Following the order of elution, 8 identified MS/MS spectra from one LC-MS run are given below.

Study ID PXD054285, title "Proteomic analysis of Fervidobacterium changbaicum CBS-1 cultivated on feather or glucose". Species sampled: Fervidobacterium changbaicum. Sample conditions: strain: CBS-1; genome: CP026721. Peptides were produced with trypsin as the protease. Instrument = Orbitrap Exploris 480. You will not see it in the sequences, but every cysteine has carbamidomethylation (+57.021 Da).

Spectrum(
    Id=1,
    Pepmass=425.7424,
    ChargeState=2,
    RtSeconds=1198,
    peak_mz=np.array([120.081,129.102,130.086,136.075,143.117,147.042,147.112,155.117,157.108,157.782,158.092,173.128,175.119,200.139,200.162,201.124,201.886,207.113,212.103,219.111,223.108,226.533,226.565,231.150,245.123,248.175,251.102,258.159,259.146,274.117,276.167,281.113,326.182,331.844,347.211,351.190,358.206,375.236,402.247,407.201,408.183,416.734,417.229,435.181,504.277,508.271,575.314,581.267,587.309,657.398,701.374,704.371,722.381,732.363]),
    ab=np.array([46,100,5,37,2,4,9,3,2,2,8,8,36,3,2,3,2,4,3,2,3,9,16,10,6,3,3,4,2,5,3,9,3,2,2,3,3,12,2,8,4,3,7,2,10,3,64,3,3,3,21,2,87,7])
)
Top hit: KFAESLR (98%)
PTMs: none
Calculated monoisotopic mass: 849.4709 Da
Taxon: Fervidobacterium changbaicum
Identified fragments: Imm-F = 120.081 | y1-H2O+ = 157.108 | y1-NH3+ = 158.092 | int SL-CO = 173.128 | y1+ = 175.119 | int SL = 201.124 | int FA = 219.111 | a2+ = 248.175 | b2-H2O+ = 258.159 | b2-NH3+ = 259.146 | b2+ = 276.167 | b3+ = 347.211 | y3-NH3+ = 358.206 | y3+ = 375.236 | precursor-H2O++ = 416.734 | precursor-NH3++ = 417.229 | y4+ = 504.277 | y5+ = 575.314 | y6-H2O+ = 704.371 | y6+ = 722.381

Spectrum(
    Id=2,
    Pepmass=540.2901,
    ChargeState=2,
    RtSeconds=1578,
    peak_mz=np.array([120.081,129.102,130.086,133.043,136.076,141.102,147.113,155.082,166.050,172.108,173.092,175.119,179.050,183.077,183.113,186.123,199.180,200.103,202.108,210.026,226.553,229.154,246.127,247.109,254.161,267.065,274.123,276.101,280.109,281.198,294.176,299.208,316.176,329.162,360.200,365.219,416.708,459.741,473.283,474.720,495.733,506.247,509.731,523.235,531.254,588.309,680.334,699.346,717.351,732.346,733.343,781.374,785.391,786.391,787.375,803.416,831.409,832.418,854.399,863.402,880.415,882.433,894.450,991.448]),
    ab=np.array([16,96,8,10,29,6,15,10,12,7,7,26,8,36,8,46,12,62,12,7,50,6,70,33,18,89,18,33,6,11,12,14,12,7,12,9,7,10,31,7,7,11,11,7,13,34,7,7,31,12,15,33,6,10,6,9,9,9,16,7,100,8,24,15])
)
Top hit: GKITAEDAFK (99%)
PTMs: none
Calculated monoisotopic mass: 1078.5659 Da
Taxon: Fervidobacterium changbaicum
Identified fragments: Imm-F = 120.081 | y1-H2O+ = 129.102 | y1-NH3+ = 130.086 | y1+ = 147.113 | b2+ = 186.123 | b3-H2O+ = 281.198 | y2+ = 294.176 | b3+ = 299.208 | y3+ = 365.219 | y6+ = 680.334 | y7+ = 781.374 | b8+ = 786.391 | y8+ = 894.450

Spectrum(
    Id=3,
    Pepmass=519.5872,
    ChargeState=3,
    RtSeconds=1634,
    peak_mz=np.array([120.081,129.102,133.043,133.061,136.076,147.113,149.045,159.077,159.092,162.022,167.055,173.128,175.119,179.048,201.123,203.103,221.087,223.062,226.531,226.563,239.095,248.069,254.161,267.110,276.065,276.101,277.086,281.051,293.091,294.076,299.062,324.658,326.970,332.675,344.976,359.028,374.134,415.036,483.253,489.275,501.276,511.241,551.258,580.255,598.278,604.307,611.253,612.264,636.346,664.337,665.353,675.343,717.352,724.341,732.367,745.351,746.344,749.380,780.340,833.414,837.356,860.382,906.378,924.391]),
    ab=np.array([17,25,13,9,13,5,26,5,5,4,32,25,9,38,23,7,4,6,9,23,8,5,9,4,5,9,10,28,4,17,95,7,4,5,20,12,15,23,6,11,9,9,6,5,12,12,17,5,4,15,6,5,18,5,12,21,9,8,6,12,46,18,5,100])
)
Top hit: HESWALTGADGREK (90%)
PTMs: none
Calculated monoisotopic mass: 1555.7379 Da
Taxon: Fervidobacterium changbaicum
Identified fragments: y1-H2O+ = 129.102 | y1+ = 147.113 | Imm-W = 159.092 | b2+ = 267.110 | y4+ = 489.275 | y5+ = 604.307 | b5+ = 611.253 | y6+ = 675.343 | b6+ = 724.341 | y7+ = 732.367 | y8+ = 833.414

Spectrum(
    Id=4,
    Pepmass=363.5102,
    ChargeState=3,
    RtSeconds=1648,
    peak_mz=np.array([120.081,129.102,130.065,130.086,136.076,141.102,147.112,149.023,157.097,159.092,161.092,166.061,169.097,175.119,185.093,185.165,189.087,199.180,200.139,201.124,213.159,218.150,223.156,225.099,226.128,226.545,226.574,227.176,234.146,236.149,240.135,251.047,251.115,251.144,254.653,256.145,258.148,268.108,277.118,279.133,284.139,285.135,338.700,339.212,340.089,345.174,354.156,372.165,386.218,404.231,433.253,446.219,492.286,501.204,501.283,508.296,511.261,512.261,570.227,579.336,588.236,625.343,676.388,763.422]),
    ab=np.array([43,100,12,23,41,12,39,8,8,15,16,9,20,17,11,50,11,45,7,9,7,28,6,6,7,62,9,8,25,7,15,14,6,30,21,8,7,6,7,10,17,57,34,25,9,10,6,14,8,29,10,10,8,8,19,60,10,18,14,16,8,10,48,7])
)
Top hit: FHSESPWAK (99%)
PTMs: none
Calculated monoisotopic mass: 1087.5087 Da
Taxon: Fervidobacterium changbaicum
Identified fragments: Imm-F = 120.081 | y1-H2O+ = 129.102 | y1-NH3+ = 130.086 | y1+ = 147.112 | Imm-W = 159.092 | y2-H2O+ = 200.139 | y2-NH3+ = 201.124 | y2+ = 218.150 | y4++ = 251.144 | b2+ = 285.135 | b3-H2O+ = 354.156 | b3+ = 372.165 | y3-H2O+ = 386.218 | y3+ = 404.231 | b4+ = 501.204 | y4+ = 501.283 | b5-H2O+ = 570.227 | b5+ = 588.236
Likely also present: LLTSPAPHVR (3+), giving y1+ = 175.119 | b2+ = 227.176 | y4+ = 508.296 | y5+ = 579.336 | y6+ = 676.388 | y7+ = 763.422

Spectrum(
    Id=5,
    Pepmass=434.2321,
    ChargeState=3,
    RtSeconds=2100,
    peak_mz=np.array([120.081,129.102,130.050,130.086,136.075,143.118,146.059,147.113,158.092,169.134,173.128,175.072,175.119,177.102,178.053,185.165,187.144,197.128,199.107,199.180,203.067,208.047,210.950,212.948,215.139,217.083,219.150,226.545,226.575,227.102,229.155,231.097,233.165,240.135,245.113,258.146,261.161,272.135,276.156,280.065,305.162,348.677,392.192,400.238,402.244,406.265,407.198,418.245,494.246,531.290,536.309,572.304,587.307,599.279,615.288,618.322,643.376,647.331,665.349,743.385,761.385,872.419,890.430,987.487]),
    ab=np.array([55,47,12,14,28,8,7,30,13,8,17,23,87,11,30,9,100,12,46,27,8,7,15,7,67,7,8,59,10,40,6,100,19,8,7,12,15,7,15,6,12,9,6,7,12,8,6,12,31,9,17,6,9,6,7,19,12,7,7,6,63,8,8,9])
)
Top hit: TLVPEPEKMEK (99%)
PTMs: none
Calculated monoisotopic mass: 1299.6744 Da
Taxon: Fervidobacterium changbaicum
Identified fragments: y1-H2O+ = 129.102 | y1-NH3+ = 130.086 | y1+ = 147.113 | a2+ = 187.144 | b2-H2O+ = 197.128 | b2+ = 215.139 | y2-H2O+ = 258.146 | y2+ = 276.156 | y3+ = 407.198 | y8++ = 494.246 | y6+ = 761.385 | y7-H2O+ = 872.419 | y7+ = 890.430 | y8+ = 987.487

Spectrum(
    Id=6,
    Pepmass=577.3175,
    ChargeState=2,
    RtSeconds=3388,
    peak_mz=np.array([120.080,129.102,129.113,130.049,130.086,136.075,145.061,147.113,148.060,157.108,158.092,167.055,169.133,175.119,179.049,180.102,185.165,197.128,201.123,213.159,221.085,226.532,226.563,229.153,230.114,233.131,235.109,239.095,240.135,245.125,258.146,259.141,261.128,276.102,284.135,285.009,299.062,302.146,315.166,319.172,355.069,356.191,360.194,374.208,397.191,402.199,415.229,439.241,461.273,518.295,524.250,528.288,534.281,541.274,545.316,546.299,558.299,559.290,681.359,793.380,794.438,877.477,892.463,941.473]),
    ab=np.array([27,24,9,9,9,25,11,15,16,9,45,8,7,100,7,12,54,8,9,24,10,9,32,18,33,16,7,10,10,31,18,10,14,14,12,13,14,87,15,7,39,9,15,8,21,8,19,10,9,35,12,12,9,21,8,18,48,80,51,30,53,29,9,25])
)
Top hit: VLM(+15.99)LYGGGSIK (99%)
PTMs: oxidation on M3
Calculated monoisotopic mass: 1152.6213 Da
Taxon: Fervidobacterium changbaicum
Identified fragments: y1-H2O+ = 129.102 | y1-NH3+ = 130.086 | Imm-Y = 136.075 | y1+ = 147.113 | a2+ = 185.165 | b2+ = 213.159 | int GSI-H2O = 240.135 | int GSI = 258.146 | int GGSI = 315.166 | b3+ = 360.194 | int LM(+15.99)L = 374.208 | y5+ = 461.273 | y6+ = 518.295 | precursor-CH4SO++ = 545.316 | y7+ = 681.359 | y8+ = 794.438 | y9-CH4SO+ = 877.477 | y9+ = 941.473

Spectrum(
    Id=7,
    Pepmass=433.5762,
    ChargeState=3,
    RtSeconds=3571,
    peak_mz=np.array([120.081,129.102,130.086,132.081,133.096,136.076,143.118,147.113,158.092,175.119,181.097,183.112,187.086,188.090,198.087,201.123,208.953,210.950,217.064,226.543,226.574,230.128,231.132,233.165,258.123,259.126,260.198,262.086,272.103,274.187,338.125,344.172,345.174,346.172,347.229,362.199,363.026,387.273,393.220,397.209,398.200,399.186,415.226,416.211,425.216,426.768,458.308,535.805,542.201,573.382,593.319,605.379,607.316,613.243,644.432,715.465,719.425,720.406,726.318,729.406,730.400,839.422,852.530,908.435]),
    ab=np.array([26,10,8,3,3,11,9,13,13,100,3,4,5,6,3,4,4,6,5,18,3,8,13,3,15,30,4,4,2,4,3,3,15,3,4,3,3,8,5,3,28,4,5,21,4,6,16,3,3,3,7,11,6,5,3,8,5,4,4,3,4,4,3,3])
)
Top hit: LDSMHAAILSIK (90%)
PTMs: none
Calculated monoisotopic mass: 1297.7064 Da
Taxon: Fervidobacterium changbaicum
Identified fragments: y1-H2O+ = 129.102 | y1-NH3+ = 130.086 | y1+ = 147.113 | a2+ = 201.123 | y2+ = 260.198 | y3+ = 347.229 | y8++ = 426.768 | y10++ = 535.805 | y11++ = 593.319 | y6+ = 644.432 | y7+ = 715.465 | b7+ = 726.318 | y8+ = 852.530

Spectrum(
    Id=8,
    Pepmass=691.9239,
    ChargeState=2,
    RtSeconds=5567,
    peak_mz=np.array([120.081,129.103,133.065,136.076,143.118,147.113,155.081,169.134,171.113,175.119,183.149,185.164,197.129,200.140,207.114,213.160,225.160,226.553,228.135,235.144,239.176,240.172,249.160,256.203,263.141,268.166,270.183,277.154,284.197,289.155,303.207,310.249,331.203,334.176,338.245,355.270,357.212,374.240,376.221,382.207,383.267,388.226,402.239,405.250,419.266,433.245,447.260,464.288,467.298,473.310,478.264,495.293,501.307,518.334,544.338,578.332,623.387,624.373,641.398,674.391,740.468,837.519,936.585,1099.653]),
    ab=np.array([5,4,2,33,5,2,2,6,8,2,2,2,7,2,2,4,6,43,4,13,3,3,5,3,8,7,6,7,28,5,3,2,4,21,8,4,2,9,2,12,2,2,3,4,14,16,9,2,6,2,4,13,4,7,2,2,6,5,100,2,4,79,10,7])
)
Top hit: LGIYVPVPGINIK (99%)
PTMs: none
Calculated monoisotopic mass: 1381.8333 Da
Taxon: Fervidobacterium changbaicum
Identified fragments: y1-H2O+ = 129.103 | Imm-Y = 136.076 | a2+ = 143.118 | y1+ = 147.113 | int PG = 155.081 | int VP-CO = 169.134 | b2+ = 171.113 | int VP = 197.129 | int IN-CO = 200.140 | int IN = 228.135 | int YV-CO = 235.144 | int IY-CO = 249.160 | a3+ = 256.203 | int YV = 263.141 | int PGI = 268.166 | int IY = 277.154 | b3+ = 284.197 | int GIY = 334.176 | y3-NH3+ = 357.212 | y3+ = 374.240 | int IYV = 376.221 | int PGIN = 382.207 | y8++ = 419.266 | int GIYV = 433.245 | b4+ = 447.260 | int PVPGI = 464.288 | int PGINI = 495.293 | int PVPGIN = 578.332 | y6-NH3+ = 624.373 | y6+ = 641.398 | y7+ = 740.468 | y8+ = 837.519 | y9+ = 936.585 | y10+ = 1099.653